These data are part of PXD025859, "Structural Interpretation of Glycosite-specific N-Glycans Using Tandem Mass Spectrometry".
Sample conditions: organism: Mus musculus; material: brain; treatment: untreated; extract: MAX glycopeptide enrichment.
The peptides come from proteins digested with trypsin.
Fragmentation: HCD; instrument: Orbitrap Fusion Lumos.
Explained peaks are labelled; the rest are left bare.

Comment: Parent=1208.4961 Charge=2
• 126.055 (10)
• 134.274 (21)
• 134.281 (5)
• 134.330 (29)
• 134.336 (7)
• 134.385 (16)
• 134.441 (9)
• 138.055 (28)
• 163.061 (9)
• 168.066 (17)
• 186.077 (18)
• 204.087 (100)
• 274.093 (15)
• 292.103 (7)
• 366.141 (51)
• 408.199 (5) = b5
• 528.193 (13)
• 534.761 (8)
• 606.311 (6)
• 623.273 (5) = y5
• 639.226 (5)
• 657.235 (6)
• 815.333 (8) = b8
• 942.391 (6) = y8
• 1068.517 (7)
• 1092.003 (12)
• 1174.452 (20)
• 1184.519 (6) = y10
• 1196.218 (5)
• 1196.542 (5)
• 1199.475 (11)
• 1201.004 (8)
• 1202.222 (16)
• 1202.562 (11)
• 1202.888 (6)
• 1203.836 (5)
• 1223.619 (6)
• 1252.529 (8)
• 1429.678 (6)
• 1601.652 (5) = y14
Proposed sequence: GGGVHYEDAC[+57.0215]GELEFGDDETMK (confidence 60%)
Observed mass: 2414.978 Da